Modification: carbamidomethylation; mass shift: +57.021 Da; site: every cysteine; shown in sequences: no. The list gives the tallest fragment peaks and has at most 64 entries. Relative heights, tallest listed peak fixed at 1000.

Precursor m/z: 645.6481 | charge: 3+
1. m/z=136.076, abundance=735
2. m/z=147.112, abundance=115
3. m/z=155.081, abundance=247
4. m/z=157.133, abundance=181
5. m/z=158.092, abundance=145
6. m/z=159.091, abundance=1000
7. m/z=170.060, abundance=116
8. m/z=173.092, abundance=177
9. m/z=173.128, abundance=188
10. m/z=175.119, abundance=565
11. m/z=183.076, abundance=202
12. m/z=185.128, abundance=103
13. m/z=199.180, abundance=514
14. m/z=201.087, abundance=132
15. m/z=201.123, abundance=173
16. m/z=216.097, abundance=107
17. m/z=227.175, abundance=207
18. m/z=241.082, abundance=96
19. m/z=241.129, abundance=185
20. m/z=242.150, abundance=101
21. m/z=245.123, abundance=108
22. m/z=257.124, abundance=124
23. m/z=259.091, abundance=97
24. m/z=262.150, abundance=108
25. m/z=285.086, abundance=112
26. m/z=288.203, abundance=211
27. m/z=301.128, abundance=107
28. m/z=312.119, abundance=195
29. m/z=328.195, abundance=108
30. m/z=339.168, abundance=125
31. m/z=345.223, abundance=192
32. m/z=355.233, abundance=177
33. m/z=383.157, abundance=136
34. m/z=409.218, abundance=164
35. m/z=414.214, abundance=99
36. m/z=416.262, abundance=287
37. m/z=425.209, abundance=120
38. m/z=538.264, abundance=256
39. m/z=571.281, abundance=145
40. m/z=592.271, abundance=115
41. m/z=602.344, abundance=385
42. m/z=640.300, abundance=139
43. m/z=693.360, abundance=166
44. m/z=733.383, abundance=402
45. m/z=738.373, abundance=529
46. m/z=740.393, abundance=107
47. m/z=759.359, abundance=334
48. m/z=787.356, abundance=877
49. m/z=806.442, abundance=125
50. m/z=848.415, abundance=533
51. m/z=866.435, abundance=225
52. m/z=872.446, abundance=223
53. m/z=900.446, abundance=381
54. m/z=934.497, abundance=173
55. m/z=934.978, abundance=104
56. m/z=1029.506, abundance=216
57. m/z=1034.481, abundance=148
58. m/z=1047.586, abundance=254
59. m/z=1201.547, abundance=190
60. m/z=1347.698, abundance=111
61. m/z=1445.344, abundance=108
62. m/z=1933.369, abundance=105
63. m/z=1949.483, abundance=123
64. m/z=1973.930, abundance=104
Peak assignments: y1-NH3 = 158.092, a2 = 173.092, y1 = 175.119, b2-H2O = 183.076, b2 = 201.087, y2 = 288.203, y13++ = 738.373, y9 = 1034.481, y12 = 1347.698
First choice: AECVQSLLELGMDSNLR, probability 90%
Calculated monoisotopic mass: 1933.9237 Da; Error: -0.7 ppm; Share of listed intensity explained: 15%; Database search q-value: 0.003; Source protein: Ankyrin repeat domain-containing protein 55 (ANKRD55, Q3KP44); Protein positions: 278-294; Taxon: Homo sapiens; Observed mass: 1933.922 Da
Probable second peptide in the scan: EAEAAIYHLQLFEELR (3+, m/z 644.67): y5 = 693.360, y6 = 806.442, y7 = 934.497, y8 = 1047.586

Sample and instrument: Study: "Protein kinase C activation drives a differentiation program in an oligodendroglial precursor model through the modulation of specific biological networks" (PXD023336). Species sampled: Homo sapiens. Whole-cell protein extraction, FASP digestion with trypsin, C18 desalting; nanoLC C18 with 2 h gradient, Q Exactive top-10 DDA, MaxQuant label-free quantification (MaxLFQ). Conditions of this sample: strain: MO3.13 oligodendroglial cell line; material: cells; treatment: untreated control; medium: DMEM high glucose with 10% FBS. Digestion enzyme: trypsin. Fragmentation by HCD; spectra measured on Q Exactive.